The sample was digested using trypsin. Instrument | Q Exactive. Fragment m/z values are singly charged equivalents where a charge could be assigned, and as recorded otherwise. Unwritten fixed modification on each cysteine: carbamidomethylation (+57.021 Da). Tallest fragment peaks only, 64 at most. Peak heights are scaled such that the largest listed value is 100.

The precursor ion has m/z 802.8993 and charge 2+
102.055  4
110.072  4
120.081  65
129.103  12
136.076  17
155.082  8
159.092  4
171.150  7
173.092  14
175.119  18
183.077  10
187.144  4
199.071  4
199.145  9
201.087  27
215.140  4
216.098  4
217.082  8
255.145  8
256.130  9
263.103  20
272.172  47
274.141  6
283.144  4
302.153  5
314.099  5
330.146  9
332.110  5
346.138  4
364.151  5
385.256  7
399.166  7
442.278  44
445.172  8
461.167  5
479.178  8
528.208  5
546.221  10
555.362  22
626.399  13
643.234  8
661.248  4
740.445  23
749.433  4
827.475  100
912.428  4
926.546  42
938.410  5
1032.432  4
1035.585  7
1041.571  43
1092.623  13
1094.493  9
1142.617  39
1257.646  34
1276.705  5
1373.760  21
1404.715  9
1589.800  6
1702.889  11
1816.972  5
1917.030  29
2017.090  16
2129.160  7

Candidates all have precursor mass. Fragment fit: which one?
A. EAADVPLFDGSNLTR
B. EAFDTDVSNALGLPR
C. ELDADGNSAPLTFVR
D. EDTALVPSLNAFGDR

B: EAFDTDVSNALGLPR. Looking at matched b and y ions, we get 3 for A, 14 for B, 1 for C and 1 for D.

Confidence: 99%
Assigned peaks: 102.055 is a_1; 120.081 is imm(F); 173.092 is a_2; 175.119 is y_1; 183.077 is b_2-H2O; 199.071 is internal DT-H2O; 201.087 is b_2; 217.082 is internal DT; 255.145 is y_2-NH3; 263.103 is internal FD; 272.172 is y_2; 314.099 is internal DTD-H2O; 330.146 is b_3-H2O; 332.110 is internal DTD; 346.138 is internal FDT-H2O; 364.151 is internal FDT; 385.256 is y_3; 442.278 is y_4; 445.172 is b_4-H2O; 479.178 is internal FDTD; 546.221 is b_5-H2O; 555.362 is y_5; 626.399 is y_6; 661.248 is b_6-H2O; 740.445 is y_7; 827.475 is y_8; 926.546 is y_9; 1032.432 is b_10-H2O; 1041.571 is y_10; 1142.617 is y_11; 1257.646 is y_12; 1404.715 is y_13